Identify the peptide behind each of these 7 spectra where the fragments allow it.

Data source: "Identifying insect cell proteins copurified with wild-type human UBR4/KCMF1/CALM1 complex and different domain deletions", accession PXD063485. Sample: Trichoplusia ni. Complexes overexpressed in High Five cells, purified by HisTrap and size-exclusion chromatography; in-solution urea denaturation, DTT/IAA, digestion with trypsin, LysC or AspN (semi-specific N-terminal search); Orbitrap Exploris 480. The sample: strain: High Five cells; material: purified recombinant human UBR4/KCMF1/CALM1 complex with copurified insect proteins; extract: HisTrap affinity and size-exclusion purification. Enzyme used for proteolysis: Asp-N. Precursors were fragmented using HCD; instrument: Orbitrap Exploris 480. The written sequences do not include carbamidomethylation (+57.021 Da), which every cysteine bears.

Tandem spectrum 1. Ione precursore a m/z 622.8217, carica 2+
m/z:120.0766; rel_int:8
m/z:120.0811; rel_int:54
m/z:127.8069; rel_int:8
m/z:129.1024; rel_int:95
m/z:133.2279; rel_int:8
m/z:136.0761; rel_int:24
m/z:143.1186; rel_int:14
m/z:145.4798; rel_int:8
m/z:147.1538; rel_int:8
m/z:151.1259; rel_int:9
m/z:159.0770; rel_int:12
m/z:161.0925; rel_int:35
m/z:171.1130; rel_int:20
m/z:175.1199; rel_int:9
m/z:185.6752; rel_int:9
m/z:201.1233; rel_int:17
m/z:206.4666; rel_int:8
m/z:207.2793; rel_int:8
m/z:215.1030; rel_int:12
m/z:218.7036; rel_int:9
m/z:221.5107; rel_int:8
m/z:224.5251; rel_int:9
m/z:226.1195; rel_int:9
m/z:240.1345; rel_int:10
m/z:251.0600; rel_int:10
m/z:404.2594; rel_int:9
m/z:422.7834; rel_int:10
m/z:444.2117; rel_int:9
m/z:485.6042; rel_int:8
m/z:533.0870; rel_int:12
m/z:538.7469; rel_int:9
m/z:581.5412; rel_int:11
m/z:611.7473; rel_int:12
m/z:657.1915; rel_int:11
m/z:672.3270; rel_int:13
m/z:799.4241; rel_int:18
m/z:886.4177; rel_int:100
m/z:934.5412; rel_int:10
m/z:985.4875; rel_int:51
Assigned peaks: 161.0925 y2 +AA | 444.2117 b4 | 672.3270 b6 +ID | 886.4177 b8 +VD | 985.4875 b9 +V | 159.0770 a2
Candidate peptides: {"DAKEIDVDVVAA": "90%"}

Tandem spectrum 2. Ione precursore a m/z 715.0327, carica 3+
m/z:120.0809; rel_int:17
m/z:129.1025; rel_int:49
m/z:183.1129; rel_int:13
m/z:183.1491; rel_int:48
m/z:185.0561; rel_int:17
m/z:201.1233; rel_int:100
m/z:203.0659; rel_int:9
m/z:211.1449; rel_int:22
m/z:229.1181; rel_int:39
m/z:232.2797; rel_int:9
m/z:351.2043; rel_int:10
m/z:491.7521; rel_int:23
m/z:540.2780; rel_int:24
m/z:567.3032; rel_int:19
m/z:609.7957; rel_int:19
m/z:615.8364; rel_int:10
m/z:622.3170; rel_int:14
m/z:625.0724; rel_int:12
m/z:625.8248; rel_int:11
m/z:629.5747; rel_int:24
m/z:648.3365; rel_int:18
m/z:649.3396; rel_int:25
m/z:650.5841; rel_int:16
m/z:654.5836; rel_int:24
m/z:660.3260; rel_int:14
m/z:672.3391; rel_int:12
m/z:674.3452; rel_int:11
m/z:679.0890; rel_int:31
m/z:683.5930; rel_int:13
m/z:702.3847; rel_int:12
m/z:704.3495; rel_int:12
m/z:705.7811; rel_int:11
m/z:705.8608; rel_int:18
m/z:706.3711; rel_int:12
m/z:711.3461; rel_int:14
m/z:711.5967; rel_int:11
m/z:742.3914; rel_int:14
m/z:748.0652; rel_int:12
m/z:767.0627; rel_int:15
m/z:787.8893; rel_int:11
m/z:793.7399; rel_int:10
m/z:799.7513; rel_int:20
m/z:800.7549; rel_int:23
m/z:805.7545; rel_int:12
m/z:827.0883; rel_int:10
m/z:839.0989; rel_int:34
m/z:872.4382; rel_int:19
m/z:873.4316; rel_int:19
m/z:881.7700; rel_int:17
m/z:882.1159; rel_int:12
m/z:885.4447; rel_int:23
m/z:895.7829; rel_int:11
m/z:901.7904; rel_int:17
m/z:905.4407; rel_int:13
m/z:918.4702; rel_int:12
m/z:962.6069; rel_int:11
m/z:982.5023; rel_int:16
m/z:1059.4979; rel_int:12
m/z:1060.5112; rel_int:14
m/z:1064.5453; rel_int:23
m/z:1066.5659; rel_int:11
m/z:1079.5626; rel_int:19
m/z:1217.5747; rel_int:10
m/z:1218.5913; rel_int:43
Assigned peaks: 660.3260 y6 | 885.4447 y8 +PQ | 982.5023 y9 +P | 491.7521 y9 2+ | 1079.5626 y10 +P | 540.2780 y10 2+ | 1064.5453 b8 | 742.3914 b12 2+ | 120.0809 imm. F
Candidate peptides: {"DMCRFKLLPPPQPDRSVS": "60%"}

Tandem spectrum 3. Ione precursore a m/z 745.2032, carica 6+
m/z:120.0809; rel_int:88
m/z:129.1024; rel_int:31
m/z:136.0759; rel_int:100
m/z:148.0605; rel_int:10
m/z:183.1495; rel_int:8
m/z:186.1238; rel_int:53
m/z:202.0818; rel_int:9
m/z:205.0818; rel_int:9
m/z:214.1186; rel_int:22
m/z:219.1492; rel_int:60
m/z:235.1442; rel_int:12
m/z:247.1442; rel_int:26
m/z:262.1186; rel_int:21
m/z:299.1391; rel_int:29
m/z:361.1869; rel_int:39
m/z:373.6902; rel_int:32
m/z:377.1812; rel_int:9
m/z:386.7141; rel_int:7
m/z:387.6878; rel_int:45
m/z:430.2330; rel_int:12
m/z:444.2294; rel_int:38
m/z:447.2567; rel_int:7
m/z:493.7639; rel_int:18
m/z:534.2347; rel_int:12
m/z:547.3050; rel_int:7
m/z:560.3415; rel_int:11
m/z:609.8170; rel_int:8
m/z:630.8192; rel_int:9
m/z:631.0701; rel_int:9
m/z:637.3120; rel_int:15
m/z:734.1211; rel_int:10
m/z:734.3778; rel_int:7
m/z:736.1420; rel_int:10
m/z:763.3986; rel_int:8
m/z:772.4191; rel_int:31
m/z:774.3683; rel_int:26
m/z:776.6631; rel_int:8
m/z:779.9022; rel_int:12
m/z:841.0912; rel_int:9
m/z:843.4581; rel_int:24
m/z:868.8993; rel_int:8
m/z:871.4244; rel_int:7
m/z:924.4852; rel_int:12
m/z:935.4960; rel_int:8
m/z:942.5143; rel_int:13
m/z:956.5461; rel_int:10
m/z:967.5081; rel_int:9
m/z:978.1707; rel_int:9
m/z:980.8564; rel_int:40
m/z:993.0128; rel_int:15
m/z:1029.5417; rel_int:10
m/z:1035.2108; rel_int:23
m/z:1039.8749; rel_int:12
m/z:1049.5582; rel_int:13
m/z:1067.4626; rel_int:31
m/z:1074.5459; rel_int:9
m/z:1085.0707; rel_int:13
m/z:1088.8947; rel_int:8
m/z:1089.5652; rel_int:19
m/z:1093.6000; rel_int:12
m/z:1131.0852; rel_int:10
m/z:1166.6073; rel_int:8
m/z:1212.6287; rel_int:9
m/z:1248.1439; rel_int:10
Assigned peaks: 148.0605 y1 +E | 205.0818 y2 +G | 1067.4626 y11 | 534.2347 y11 2+ | 868.8993 y17 2+ | 637.3120 b5 | 774.3683 b6 +H | 387.6878 b6 2+ | 444.2294 b7 2+ +L | 493.7639 b8 2+ +V | 202.0818 int. SGG | 120.0809 imm. F | 136.0759 imm. Y
Candidate peptides: {"DARFFHLVFEEEFGRIKGHFGPINSLAFHPDGKSYASGGE": "60%"}

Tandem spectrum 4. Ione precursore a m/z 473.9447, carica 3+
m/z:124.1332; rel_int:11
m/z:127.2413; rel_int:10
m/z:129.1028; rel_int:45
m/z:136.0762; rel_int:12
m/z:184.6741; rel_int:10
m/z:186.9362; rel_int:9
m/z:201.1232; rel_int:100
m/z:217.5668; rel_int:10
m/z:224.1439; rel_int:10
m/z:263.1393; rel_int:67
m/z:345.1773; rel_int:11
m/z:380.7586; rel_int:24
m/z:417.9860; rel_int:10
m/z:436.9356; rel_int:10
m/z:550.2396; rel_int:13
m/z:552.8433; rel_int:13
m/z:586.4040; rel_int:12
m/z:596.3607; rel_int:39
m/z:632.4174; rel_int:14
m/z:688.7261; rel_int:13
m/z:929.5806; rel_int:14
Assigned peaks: 263.1393 y2 +PF | 632.4174 y5 +KKL | 380.7586 y6 2+ +K | 552.8433 y9 2+ +KTD | 596.3607 y10 2+ +S | 201.1232 a2 | 345.1773 int. KTD
Candidate peptides: {"DLSKTDKKKLPF": "90%"}

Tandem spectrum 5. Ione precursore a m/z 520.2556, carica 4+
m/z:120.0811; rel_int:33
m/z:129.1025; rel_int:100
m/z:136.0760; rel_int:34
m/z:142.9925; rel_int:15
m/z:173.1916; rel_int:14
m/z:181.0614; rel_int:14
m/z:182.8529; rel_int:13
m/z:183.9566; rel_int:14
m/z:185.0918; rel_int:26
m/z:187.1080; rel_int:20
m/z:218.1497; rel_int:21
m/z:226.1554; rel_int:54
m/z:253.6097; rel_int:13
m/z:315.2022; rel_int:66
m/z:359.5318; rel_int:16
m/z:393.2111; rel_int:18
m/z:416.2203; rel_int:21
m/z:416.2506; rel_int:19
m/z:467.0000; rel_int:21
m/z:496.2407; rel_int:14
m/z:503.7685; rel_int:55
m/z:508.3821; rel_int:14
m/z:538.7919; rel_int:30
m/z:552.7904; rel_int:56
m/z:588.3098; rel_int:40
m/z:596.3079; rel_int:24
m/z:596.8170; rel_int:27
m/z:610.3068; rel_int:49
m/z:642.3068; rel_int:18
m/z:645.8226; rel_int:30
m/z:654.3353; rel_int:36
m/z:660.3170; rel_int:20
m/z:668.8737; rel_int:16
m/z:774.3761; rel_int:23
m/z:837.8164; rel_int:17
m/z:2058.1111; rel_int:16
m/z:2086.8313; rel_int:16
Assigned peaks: 218.1497 y2 +KA | 315.2022 y3 +P | 416.2506 y4 +T | 660.3170 y6 +ED | 610.3068 b11 2+ | 645.8226 b12 2+ +A | 774.3761 b14 2+ +QE | 642.3068 y6-H2O | 185.0918 a2 | 136.0760 imm. Y
Candidate peptides: {"DPGHHSLRVGYAQEDTPKA": "90%"}

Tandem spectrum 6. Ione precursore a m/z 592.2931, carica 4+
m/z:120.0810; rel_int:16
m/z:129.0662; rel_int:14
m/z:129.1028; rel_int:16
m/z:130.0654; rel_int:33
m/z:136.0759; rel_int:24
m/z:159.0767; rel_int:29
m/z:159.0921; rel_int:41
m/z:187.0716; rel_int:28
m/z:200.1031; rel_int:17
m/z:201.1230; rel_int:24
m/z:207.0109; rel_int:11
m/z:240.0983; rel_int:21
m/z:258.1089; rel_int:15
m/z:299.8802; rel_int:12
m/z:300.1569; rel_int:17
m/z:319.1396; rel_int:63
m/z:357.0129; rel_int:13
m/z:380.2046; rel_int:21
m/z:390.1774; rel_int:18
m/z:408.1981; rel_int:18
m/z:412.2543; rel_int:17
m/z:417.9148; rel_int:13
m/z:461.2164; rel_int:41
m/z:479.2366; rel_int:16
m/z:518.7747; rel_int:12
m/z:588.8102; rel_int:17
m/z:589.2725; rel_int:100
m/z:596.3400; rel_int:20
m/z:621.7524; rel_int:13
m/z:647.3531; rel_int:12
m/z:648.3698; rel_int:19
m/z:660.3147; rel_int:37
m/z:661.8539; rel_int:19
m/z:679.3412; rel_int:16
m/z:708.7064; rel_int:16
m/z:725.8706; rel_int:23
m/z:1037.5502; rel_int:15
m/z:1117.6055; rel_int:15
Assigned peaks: 319.1396 y2 +HY | 390.1774 y3 +A | 461.2164 y4 +A | 589.2725 y6 +GA | 660.3147 y7 +A | 187.0716 b2 +DA | 300.1569 b3 +L | 679.3412 b6 +LHE | 518.7747 b9 2+ +KQT | 725.8706 b12 2+ +VWE | 1117.6055 b10-H2O | 159.0767 a2 | 129.0662 int. AG | 200.1031 int. QA | 201.1230 int. TV | 240.0983 int. EQ-H2O | 258.1089 int. EQ | 136.0759 imm. Y | 159.0921 imm. W
Candidate peptides: {"DALLHEKQTVWEQQAGAAAHY": "99%"}

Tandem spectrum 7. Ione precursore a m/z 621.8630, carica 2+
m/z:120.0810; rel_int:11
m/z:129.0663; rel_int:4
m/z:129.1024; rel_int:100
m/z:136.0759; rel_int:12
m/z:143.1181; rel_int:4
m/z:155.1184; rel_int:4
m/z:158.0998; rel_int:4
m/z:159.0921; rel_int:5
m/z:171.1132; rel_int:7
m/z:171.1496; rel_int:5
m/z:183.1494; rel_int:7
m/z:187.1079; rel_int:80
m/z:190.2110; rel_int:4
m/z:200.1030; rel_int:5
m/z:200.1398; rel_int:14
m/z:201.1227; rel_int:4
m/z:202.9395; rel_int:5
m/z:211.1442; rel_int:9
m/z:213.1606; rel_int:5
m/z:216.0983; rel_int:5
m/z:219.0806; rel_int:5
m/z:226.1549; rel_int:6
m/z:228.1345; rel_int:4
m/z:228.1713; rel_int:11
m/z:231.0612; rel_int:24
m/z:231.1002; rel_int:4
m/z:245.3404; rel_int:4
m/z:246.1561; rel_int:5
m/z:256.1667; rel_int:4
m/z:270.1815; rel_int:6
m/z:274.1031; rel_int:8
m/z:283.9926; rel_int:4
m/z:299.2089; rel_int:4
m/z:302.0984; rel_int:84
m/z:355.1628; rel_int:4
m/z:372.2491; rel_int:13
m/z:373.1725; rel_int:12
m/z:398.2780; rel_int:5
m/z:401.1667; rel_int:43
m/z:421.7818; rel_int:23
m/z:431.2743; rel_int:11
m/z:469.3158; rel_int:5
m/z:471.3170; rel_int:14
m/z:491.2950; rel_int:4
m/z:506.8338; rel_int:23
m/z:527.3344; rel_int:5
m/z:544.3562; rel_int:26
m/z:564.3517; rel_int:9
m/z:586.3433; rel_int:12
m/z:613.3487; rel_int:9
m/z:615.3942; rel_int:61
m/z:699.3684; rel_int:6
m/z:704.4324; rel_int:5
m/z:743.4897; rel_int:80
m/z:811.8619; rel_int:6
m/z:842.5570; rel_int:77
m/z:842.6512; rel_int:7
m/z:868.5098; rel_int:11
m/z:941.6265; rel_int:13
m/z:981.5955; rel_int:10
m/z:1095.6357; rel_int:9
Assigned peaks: 246.1561 y2 +RA | 431.2743 y4 +GK | 544.3562 y5 +I | 615.3942 y6 +A | 743.4897 y7 +K | 372.2491 y7 2+ | 842.5570 y8 +V | 421.7818 y8 2+ | 941.6265 y9 +V | 471.3170 y9 2+ | 506.8338 y10 2+ +A | 564.3517 y11 2+ +D | 231.0612 b2 +DD | 302.0984 b3 +A | 401.1667 b4 +V | 699.3684 b7 +VKA | 527.3344 y5-NH3 | 274.1031 a3 | 373.1725 a4 | 613.3487 p-NH3 2+ | 143.1181 int. AV-CO | 171.1132 int. AV | 200.1398 int. KA | 228.1713 int. VK | 270.1815 int. AVV | 299.2089 int. VKA | 398.2780 int. AVVK
Candidate peptides: {"DDAVVKAIGKRA": "99%"}